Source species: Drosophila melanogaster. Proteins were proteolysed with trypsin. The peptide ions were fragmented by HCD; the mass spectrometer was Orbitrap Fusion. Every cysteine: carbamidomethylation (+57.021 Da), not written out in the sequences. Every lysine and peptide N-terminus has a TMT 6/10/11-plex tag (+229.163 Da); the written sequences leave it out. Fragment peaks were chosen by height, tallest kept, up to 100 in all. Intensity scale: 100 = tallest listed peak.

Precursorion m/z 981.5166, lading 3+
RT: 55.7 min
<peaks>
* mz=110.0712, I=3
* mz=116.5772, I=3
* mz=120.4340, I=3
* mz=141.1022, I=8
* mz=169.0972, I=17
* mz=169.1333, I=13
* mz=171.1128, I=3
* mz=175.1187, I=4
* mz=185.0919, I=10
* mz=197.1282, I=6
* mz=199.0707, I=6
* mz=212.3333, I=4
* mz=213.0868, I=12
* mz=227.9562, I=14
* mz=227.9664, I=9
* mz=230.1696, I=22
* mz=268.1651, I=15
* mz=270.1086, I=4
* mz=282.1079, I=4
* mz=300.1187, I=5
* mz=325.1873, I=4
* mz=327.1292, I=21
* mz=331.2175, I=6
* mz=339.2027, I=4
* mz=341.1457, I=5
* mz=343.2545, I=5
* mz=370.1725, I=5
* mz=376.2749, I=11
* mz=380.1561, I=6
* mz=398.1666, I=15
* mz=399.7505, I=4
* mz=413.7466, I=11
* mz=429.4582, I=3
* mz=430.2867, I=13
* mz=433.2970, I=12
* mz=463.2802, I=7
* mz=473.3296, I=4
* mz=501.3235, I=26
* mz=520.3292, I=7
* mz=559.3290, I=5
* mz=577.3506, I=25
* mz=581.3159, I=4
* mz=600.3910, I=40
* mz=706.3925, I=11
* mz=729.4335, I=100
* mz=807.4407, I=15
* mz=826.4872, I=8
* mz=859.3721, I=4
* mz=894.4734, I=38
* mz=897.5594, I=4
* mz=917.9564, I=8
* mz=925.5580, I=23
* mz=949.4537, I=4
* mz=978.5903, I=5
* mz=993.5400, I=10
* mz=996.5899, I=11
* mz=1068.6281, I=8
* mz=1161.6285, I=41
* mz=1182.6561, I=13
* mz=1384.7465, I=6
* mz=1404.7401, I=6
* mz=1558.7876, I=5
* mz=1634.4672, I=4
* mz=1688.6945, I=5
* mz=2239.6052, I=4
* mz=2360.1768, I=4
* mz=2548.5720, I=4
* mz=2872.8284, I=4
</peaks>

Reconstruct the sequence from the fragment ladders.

With m/z 981.5166 and charge 3+, the precursor has a neutral mass of 2941.528 Da.

From the C-terminus, the y series, with water plus one proton (19.018) as its origin:
y1 376.2749: +357.2571 = K(+229.16)
y2 433.2970: +57.0221 = G
y3 520.3292: +87.0322 = S
y4 577.3506: +57.0214 = G
y5 706.3925: +129.0419 = E
y6 807.4407: +101.0482 = T
y7 894.4734: +87.0327 = S
y8 993.5400: +99.0666 = V
y10 1161.6285: +168.0885 = tentatively A + P, order unknown
y(n) 1558.7876: +397.1591 = a gap of unknown composition
Delta mass, final y ion to intact peptide (MH+): 1383.75 = a gap of unknown composition

Here is the b series, read from the N-terminus and starting from a proton (1.007):
b1 331.2175: +330.2102 = T with the terminal +229.16
b2 430.2867: +99.0692 = V
b3 501.3235: +71.0368 = A
b4 600.3910: +99.0675 = V
b5 729.4335: +129.0425 = E
b6 826.4872: +97.0537 = P
b7 925.5580: +99.0708 = V
b8 996.5899: +71.0319 = A
b(n) 1182.6561: +186.0662 = tentatively W, or A + D, or E + G, order unknown
b(n) 1384.7465: +202.0904 = tentatively A + M, or T + T, order unknown

Result: TVAVEPVA{186.0662}{202.0904}{397.1591}{168.0885}VSTEGSGK, incomplete where a mass is shown.

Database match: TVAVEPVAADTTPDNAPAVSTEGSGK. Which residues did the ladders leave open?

- AD: calculated 186.064, observed 186.0662
- TT: calculated 202.095, observed 202.0904
- PDNA: calculated 397.160, observed 397.1591
- PA: calculated 168.090, observed 168.0885
The peptide's calculated mass is 2941.529 Da.

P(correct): 0.99
Fragment annotation: 141.1022 internal AP-CO | 169.0972 internal AP | 169.1333 internal PV-CO | 171.1128 internal VA | 185.0919 internal PD-CO | 197.1282 internal PV | 213.0868 internal PD | 230.1696 tag ion | 268.1651 internal PVA | 327.1292 internal PDN | 331.2175 b1 | 339.2027 internal PVAA | 376.2749 y1 | 398.1666 internal PDNA | 430.2867 b2 | 433.2970 y2 | 473.3296 a3 | 501.3235 b3 | 520.3292 y3 | 577.3506 y4 | 581.3159 y10^2 | 600.3910 b4 | 706.3925 y5 | 729.4335 b5 | 807.4407 y6 | 826.4872 b6 | 894.4734 y7 | 897.5594 a7 | 925.5580 b7 | 993.5400 y8 | 996.5899 b8 | 1161.6285 y10 | 1182.6561 b10 | 1384.7465 b12 | 1558.7876 y14